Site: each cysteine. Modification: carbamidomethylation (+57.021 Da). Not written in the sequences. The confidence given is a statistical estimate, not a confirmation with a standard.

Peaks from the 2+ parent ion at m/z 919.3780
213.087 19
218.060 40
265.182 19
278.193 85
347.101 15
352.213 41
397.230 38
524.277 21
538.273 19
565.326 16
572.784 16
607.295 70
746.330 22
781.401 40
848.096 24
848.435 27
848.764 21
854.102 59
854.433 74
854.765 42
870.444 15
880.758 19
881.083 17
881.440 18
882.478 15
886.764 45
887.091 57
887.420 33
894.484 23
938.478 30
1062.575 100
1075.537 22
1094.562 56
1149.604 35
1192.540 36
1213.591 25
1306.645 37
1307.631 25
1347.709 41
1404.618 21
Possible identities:
1. GCESPDPDSSYALT[Phospho]PR[Label:13C(6)] | 0.80
2. GCESPDPDSS[Phospho]YALTPR[Label:13C(6)] | 0.05
Localization is not certain.
From protein: Isoform 5 of Myocyte-specific enhancer factor 2C (MEF2C, Q06413-5)
Location: 115-130
Taxon: Homo sapiens
Ions assigned (first sequence):
213.087 19 n/a
218.060 40 b2
265.182 19 n/a
278.193 85 y2
347.101 15 b3
352.213 41 n/a
397.230 38 n/a
524.277 21 n/a
538.273 19 n/a
565.326 16 n/a
572.784 16 n/a
607.295 70 n/a
746.330 22 y13(2+)
781.401 40 n/a
848.096 24 n/a
848.435 27 n/a
848.764 21 n/a
854.102 59 n/a
854.433 74 n/a
854.765 42 n/a
870.444 15 n/a
880.758 19 n/a
881.083 17 n/a
881.440 18 n/a
882.478 15 y8-98
886.764 45 n/a
887.091 57 n/a
887.420 33 n/a
894.484 23 n/a
938.478 30 n/a
1062.575 100 n/a
1075.537 22 n/a
1094.562 56 y10-98
1149.604 35 n/a
1192.540 36 y10
1213.591 25 n/a
1306.645 37 y12-98
1307.631 25 n/a
1347.709 41 n/a
1404.618 21 y12

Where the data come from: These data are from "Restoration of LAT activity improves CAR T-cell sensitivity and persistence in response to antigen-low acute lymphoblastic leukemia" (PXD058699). Sample species: Homo sapiens. Conditions of this sample: strain: Jurkat (CD22BBz CAR clone) co-incubated with NALM6; material: cells; time: 15 min co-incubation; extract: phosphopeptides (TiO2 and Fe-NTA enrichment); fraction: high pH fraction 11. The protease here was trypsin. MS2 spectra: HCD, acquired on Q Exactive HF-X.